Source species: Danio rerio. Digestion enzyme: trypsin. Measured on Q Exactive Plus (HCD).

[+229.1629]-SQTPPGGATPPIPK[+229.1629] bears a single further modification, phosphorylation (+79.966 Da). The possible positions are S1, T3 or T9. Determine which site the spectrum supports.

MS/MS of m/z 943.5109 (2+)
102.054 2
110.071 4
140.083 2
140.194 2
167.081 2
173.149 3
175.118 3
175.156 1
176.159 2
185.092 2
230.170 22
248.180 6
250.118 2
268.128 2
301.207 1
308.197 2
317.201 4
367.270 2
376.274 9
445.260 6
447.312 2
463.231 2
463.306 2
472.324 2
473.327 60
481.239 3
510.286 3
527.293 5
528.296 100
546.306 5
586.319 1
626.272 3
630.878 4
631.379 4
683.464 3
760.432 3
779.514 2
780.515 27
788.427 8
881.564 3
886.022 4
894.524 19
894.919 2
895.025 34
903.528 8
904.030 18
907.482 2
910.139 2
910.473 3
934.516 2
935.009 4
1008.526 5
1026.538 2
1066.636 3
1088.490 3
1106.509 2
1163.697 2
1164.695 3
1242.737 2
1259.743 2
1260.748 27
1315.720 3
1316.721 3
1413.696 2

The position is T3, as in [+229.1629]-SQT[+79.9663]PPGGATPPIPK[+229.1629]. Supporting ion data: b1 at 317.201 and b2 at 445.260. Fit: T3, not S1. The site that agrees with b3 at 626.272, y11^2 at 630.878 and y11 at 1260.748 is T3 and not T9.

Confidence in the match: confident, 99%
Fragment annotation: y1 = 376.27; y2 = 473.33; y4 = 683.46; y5 = 780.52; y6 = 881.56; y9 = 1066.64; y10 = 1163.70; y11 = 1260.75; y11^2 = 630.88; b1 = 317.20; b2 = 445.26; b3 = 626.27; b9 = 1106.51; b12 = 1413.70; y11-18 = 1242.74; b3-98 = 528.30; b8-98 = 907.48; b9-98 = 1008.53; b9-18 = 1088.49; b12-98 = 1315.72; p-98^2 = 894.52; internal PPI = 308.20; internal PPGGAT = 481.24; intact tag = 230.17; y11^2 iso1 = 631.38; p-98^2 iso1 = 895.03; y10 iso1 = 1164.70; b12-98 iso1 = 1316.72